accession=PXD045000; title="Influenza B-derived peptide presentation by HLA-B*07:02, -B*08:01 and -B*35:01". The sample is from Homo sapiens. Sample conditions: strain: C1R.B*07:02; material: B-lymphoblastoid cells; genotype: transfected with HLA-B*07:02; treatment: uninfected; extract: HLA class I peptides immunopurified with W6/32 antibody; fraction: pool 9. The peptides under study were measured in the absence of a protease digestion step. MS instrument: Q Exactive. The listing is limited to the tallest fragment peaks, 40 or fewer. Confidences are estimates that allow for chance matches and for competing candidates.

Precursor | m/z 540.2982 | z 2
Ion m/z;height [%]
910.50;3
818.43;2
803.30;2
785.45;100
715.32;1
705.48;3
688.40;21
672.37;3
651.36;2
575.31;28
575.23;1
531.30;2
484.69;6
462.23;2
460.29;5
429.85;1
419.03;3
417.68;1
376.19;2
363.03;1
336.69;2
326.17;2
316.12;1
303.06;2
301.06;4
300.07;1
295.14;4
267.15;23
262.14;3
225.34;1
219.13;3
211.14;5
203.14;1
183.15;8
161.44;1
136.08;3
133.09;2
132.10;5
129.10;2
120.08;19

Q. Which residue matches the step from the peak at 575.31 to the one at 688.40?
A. gap=113.09; residue=leucine or isoleucine (L/I); residue mass=113.08

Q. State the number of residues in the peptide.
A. The peptide is 9 residues long.

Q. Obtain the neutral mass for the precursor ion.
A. 1078.582 Da; that is (m/z − 1.00728) times 2.

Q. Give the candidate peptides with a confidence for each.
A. FFPLDTARL
Estimated confidence: almost certain, 99%

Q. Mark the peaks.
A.
- y7, 785.45
- y5, 575.31
- a2, 267.15
- y6, 688.40
- int(PL-28), 183.15
- y4, 460.29
- y1, 132.10
- int(PL), 211.14
- b2, 295.14
- int(PLD), 326.17

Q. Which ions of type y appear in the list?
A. y1, y4, y5, y6 and y7.